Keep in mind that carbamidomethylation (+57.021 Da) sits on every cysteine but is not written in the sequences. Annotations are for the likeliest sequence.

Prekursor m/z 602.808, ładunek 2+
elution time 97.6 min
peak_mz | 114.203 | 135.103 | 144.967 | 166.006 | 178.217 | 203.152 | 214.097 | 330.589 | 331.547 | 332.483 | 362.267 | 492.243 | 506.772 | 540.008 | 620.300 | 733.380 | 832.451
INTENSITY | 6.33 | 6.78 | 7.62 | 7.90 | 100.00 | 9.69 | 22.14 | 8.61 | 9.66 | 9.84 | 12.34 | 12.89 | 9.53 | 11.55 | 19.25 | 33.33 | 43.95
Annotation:
492.243  y3
620.300  y5
733.380  y6
832.451  y7
Proposed peptide: WWVLGAWMR
ID confidence: 0.99
Theoretical neutral mass: 1203.6012 Da
Matched intensity: 33%
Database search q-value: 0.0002
Protein: Mitochondrial import inner membrane translocase subunit Tim29 (TIMM29, Q9BSF4)
Position in protein: 172-180
Order not shown by the fragments: G5-A6, W7-R9

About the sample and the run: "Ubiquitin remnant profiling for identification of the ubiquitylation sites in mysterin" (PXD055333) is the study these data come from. The sample analysed here came from Homo sapiens. Recorded for this sample: strain: HEK293T; material: cells; genotype: mysterin RING finger and ATPase mutant (H4014N/K2426A/K2775A) overexpression; extract: K-ε-GG ubiquitin remnant peptide enrichment. Protein cleavage by trypsin. Spectra were recorded on Orbitrap Fusion Lumos using HCD fragmentation.